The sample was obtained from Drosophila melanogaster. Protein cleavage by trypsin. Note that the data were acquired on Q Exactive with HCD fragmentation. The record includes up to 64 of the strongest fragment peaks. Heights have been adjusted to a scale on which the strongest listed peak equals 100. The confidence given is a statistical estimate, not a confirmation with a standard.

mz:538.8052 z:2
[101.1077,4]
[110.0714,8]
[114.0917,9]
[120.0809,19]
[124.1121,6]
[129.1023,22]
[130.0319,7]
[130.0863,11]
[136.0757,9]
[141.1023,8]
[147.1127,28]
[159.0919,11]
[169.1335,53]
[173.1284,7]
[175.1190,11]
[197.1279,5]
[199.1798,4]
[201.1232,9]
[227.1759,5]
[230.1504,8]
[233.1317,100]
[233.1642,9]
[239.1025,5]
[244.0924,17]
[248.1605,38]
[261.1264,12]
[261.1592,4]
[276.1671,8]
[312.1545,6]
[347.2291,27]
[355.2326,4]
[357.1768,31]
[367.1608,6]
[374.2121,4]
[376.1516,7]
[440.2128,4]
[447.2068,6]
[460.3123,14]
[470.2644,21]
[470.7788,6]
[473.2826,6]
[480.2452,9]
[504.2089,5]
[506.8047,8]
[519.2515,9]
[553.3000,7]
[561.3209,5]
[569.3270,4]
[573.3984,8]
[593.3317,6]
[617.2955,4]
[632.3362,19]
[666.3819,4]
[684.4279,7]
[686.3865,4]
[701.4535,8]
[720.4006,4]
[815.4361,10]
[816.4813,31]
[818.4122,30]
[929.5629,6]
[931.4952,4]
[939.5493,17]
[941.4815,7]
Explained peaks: 147.11 [y1] | 248.16 [y2] | 347.23 [y3] | 460.31 [y4] | 573.40 [y5] | 701.45 [y6] | 816.48 [y7] | 929.56 [y8] | 261.13 [b2] | 376.15 [b3] | 504.21 [b4] | 617.30 [b5] | 129.10 [y1-18] | 130.09 [y1-17] | 230.15 [y2-18] | 684.43 [y6-17] | 197.13 [b2-64] | 312.15 [b3-64] | 440.21 [b4-64] | 553.30 [b5-64] | 666.38 [b6-64] | 233.13 [a2] | 506.80 [precursor-64(2+)] | 355.23 [int(QLL)] | 357.18 [int(IDQ)] | 101.11 [immonium K]
Call: M(ox)IDQLLVTK
Confidence: secure
Competing matches: none in contention
Modified residues: oxidation on M1; Calculated monoisotopic mass: 1075.5947 Da; Error: +1.0 ppm; Matched intensity: 51%; Observed mass: 1075.596 Da; Order taken from the database: none